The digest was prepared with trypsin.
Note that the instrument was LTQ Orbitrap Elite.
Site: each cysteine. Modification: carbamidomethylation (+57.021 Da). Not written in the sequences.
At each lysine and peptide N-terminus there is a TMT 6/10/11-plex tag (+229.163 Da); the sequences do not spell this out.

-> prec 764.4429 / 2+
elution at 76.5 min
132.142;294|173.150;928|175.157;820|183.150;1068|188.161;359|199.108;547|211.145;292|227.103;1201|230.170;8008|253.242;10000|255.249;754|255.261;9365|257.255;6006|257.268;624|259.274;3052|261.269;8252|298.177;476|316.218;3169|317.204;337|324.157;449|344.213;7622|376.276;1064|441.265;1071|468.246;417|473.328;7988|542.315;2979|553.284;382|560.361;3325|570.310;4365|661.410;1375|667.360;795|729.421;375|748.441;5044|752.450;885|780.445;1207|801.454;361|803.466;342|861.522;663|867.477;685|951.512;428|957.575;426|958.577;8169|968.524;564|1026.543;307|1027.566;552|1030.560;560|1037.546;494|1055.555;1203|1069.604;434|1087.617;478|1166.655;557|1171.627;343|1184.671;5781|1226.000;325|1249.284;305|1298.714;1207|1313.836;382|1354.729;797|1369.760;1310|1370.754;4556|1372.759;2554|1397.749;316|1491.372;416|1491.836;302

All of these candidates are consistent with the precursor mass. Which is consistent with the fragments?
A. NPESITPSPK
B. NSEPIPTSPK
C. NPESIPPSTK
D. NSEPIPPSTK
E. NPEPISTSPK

Which one? E, NPEPISTSPK.

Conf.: 0.99
Fragment annotation: y7 958.58 | whole tag 230.17 | y2 473.33 | b1 344.21 | y9 1184.67 | y5 748.44 | b3 570.31 | y3 560.36 | a1 316.22 | a3 542.32 | y4 661.41 | b5 780.45 | b8 1055.56 | int. PE 227.10 | b2 441.27 | int. PI-CO 183.15 | y1 376.28 | a5 752.45 | b4 667.36 | b6 867.48 | y6 861.52 | b7 968.52 | y9-H2O 1166.66 | a8 1027.57 | int. PE-CO 199.11 | b8-H2O 1037.55 | y8 1087.62 | int. PIS 298.18 | int. PEP 324.16 | y8-H2O 1069.60 | b3-NH3 553.28 | int. PI 211.15